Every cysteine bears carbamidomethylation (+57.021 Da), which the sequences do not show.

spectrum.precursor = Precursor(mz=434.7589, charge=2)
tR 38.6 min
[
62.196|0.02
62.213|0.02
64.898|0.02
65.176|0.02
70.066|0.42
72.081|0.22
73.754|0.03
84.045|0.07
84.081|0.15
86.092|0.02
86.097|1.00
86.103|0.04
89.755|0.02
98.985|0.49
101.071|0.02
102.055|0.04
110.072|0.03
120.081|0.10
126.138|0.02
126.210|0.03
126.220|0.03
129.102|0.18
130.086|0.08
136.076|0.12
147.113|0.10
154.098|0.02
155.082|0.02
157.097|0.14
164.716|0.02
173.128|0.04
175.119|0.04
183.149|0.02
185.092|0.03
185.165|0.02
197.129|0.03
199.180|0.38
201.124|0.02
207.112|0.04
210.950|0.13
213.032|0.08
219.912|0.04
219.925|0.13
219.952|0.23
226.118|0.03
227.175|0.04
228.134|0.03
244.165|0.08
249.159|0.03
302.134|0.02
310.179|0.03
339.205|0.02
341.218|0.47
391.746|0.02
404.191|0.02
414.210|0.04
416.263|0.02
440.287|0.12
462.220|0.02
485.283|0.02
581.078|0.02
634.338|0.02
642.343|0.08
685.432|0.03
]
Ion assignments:
70.07,P immonium
72.08,V immonium
84.08,K-NH3 immonium
86.10,L/I immonium
129.10,y1-H2O
130.09,y1-NH3
147.11,y1
173.13,internal LS-CO
197.13,internal VP
199.18,a2
201.12,internal LS
227.18,b2
244.17,y2
302.13,internal SDV
341.22,y3
440.29,y4
642.34,y6
Putative peptide: LLSDVPPK [0.95]
Modifications: none | Formula: C40H69N9O12 | Precursor mass error: -3.8 ppm | Matched intensity: 59% | Bond coverage: 5 of 7 | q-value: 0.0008 | Protein match: BcDNA.GH08312 (Sap-r, Q9Y125) | Position in protein: 833-840 | Species: Drosophila melanogaster | Observed mass: 867.503 Da

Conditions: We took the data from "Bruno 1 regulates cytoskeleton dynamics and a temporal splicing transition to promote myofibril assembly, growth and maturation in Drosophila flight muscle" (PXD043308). Biological source: Drosophila melanogaster. Experimental condition: material: flight muscle. Digestion protease: trypsin. Tandem mass spectra were obtained on Q Exactive HF by means of HCD fragmentation.